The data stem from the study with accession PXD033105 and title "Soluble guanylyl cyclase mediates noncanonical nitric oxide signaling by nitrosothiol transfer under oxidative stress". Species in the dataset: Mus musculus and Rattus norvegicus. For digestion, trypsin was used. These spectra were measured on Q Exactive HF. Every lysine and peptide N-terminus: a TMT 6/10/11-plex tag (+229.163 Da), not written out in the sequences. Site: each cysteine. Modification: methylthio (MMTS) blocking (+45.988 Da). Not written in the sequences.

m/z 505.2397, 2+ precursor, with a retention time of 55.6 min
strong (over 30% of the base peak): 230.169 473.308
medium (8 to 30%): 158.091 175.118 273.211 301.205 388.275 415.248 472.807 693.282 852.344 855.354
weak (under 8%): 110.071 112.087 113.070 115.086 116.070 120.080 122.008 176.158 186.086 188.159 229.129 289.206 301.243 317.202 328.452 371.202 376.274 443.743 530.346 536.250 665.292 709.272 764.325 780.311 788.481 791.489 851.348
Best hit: ANCEAAR (prob. 0.95)
Modified residues: only the fixed ones
Error: -3.5 ppm
Backbone bonds with an ion: 5 of 6
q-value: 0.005
Observed mass: 1008.465 Da
Residues the ladder does not order: C3-E4
Peak identities:
- tag ion, 230.17
- y1, 175.12
- b4, 693.28
- y1-NH3, 158.09
- b1, 301.21
- b2, 415.25
- a1, 273.21
- b5, 764.33
- a4, 665.29
- y6, 709.27
- a3, 536.25
- imm. R-NH3, 112.09
- y2-NH3, 229.13